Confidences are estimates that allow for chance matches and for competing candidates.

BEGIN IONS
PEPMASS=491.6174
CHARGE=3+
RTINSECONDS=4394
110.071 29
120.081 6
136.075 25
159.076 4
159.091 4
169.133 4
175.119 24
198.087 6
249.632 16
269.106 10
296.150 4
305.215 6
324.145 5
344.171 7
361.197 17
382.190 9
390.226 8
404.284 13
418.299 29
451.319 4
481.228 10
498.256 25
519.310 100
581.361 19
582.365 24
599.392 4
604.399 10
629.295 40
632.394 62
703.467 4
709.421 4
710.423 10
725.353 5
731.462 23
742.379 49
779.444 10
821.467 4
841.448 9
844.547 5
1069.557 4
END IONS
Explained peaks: 175.119 y1, 361.197 y2, 498.256 y3, 249.632 y3++, 629.295 y4, 742.379 y5, 841.448 y6, 1069.557 y8, 404.284 b1, 519.310 b2, 632.394 b3, 731.462 b4, 844.547 b5, 344.171 y2-NH3, 481.228 y3-NH3, 725.353 y5-NH3, 604.399 a3, 703.467 a4, 269.106 int. MH, 296.150 int. HW-CO, 324.145 int. HW, 382.190 int. LMH, 110.071 imm H, 159.091 imm W, 305.215 whole tag
Best match: (+304.21)-VDLVLMHWR
Est. probability: 0.99
Other candidates: none close
Monoisotopic mass: 1471.8294 Da
Source protein: DnaJ homolog subfamily C member 13 (DNAJC13, O75165)
Taxon: Homo sapiens
Neutral mass: 1471.830 Da
Stretches of unproven order: none

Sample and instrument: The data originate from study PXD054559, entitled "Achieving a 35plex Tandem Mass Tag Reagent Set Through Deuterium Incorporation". Material from Homo sapiens was analysed. Conditions of this sample: material: cells. Proteins were digested with trypsin. Fragmentation = HCD.